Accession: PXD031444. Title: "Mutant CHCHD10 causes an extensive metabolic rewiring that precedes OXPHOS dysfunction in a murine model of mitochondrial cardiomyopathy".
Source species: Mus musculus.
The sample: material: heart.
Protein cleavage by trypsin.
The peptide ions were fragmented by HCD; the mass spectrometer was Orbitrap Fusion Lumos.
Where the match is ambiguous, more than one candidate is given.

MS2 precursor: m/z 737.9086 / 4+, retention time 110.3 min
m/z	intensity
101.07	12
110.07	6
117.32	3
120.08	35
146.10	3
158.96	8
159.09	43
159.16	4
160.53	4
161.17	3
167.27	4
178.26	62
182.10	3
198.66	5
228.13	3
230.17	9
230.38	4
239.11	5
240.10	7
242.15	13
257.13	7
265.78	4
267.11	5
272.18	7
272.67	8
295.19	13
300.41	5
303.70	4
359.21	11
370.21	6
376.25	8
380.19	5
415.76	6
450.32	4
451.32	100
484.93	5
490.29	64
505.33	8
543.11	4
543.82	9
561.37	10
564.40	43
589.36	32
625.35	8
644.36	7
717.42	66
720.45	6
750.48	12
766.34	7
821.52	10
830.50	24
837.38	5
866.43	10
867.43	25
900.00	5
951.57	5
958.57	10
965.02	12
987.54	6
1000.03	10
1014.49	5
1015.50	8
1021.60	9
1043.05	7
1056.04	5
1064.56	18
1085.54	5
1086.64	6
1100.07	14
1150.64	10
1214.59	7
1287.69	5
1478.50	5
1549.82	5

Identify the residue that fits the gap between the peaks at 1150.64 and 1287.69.
With a residue mass of 137.06, histidine (H) matches the gap of 137.05.

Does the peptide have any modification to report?
Yes, it carries a TMTpro tag on the N-terminus and a TMTpro tag on K20.

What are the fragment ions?
451.32 = y1, 564.40 = y2, 750.48 = y3, 821.52 = y4, 1021.60 = y6, 1150.64 = y7, 1287.69 = y8, 644.36 = y8 2+, 376.25 = b1, 490.29 = b2, 589.36 = b3, 717.42 = b4, 830.50 = b5, 958.57 = b6, 1000.03 = b15 2+, 1064.56 = b16 2+, 1100.07 = b17 2+, 1056.04 = b16-NH3 2+, 561.37 = a3, 239.11 = internal-HE-CO, 242.15 = internal-QL, 257.13 = internal-QQ, 267.11 = internal-HE, 370.21 = internal-QLQ, 380.19 = internal-LHE, 101.07 = immonium Q, 110.07 = immonium H, 159.09 = immonium W

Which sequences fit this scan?
(tmtpro)-ANVQLQQYLADLHEAEAWIK(tmtpro) - almost certain

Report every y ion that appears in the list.
y1, y2, y3, y4, y6, y7 and y8.

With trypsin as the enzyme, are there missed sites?
Zero.

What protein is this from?
Spectrin alpha chain, erythrocytic 1 (Spta1, P08032), residues 895 to 914.